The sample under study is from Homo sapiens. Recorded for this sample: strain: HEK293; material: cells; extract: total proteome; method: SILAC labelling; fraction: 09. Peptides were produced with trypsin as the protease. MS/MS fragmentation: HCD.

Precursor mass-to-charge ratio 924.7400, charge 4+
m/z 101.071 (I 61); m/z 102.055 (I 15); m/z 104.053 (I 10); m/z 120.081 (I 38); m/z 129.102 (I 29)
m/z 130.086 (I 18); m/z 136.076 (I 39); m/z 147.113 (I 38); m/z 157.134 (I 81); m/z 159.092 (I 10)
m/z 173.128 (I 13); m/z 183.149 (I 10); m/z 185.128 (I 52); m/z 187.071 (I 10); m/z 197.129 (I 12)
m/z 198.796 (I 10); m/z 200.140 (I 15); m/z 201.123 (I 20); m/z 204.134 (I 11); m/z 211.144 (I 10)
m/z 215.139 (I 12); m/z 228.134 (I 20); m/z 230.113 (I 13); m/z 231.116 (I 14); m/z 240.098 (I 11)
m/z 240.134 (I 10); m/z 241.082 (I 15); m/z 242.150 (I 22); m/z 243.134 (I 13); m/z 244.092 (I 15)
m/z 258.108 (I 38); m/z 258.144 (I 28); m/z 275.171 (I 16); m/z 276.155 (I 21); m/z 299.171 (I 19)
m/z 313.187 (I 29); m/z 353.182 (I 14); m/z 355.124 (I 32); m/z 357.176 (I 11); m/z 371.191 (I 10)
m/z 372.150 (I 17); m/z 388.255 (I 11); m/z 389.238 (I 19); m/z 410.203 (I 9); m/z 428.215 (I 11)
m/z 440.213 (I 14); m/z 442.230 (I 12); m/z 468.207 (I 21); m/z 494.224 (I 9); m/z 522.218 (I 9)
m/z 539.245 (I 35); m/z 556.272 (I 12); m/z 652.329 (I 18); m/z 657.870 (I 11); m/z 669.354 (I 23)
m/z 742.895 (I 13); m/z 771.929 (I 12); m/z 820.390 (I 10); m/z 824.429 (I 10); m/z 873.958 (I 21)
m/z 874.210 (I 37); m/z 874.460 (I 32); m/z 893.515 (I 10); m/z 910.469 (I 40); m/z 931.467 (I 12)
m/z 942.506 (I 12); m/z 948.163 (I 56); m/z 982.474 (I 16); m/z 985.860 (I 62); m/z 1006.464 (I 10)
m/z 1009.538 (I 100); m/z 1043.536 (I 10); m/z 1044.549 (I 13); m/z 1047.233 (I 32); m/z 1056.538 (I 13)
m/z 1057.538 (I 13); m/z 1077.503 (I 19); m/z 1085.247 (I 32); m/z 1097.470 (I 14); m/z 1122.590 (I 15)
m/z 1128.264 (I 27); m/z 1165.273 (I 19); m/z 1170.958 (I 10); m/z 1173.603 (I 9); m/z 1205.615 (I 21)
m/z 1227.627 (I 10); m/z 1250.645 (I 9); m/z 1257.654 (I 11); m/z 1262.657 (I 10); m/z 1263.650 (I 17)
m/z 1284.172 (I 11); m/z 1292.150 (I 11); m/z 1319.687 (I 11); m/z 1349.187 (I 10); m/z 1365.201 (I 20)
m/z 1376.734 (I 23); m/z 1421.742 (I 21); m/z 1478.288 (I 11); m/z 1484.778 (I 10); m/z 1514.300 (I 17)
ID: ALQENLALLTQTLAEREEEVETLRGQIQELEK selected as M+1
Confidence: 90%
Chemical formula: C158H268N44O57
Calculated mass: 3693.9425 Da
Bonds covered: 15 of 31
Protein match: Centrosome-associated protein CEP250 (CEP250, Q9BV73)
Taxon: Homo sapiens
Precursor neutral mass: 3694.931 Da (M+1 peak)
Residues the ladder does not order: A1-L2, T10-Q11, T12-E15, R16-E19, V20-E21, T22-E29
Interpreted peaks: [(1009.54, "y26(3+)"), (157.13, "a2"), (985.86, "y25(3+)"), (101.07, "immonium Q"), (948.16, "y24(3+)"), (185.13, "b2"), (910.47, "y23(3+)"), (147.11, "y1"), (258.11, "internal QE"), (539.25, "b5-17"), (1047.23, "y27(3+)"), (1085.25, "y28(3+)"), (129.10, "y1-18"), (313.19, "b3"), (258.14, "y2-18"), (1128.26, "y29(3+)"), (669.35, "b6"), (242.15, "internal LQ"), (276.16, "y2"), (1421.74, "y24(2+)"), (1365.20, "y23(2+)"), (228.13, "internal NL"), (299.17, "internal NLA"), (389.24, "y3"), (130.09, "y1-17"), (652.33, "b6-17"), (372.15, "internal QEN"), (200.14, "internal NL-28"), (244.09, "internal EN"), (102.06, "immonium E"), (353.18, "internal LQE-18"), (243.13, "internal EL"), (230.11, "internal TQ"), (442.23, "b4"), (556.27, "b5"), (197.13, "internal LT-18"), (771.93, "y13(2+)"), (215.14, "internal LT"), (240.10, "internal QE-18"), (357.18, "internal ENL"), (428.22, "internal ENLA"), (657.87, "y11(2+)"), (1478.29, "y25(2+)"), (371.19, "internal LQE"), (1043.54, "y17(2+)"), (1170.96, "y30(3+)"), (1250.65, "y21(2+)")]